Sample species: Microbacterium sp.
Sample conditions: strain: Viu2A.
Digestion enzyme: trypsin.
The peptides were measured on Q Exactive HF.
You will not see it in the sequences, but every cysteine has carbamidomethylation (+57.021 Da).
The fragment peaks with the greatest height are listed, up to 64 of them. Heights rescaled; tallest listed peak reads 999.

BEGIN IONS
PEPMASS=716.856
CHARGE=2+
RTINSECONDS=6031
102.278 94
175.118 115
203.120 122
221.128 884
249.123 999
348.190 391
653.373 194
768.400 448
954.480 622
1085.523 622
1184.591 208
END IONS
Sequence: TFVMWDIIHDR (confidence 70%); TFVMWDLIHDR (confidence 25%)
Mass alone cannot separate the I and L versions.
Fragment matches (best match): b(2) at 249.123 | a(2) at 221.128 | y(7) at 954.480 | y(8) at 1085.523 | y(6) at 768.400 | b(3) at 348.190 | y(9) at 1184.591 | y(5) at 653.373 | y(1) at 175.118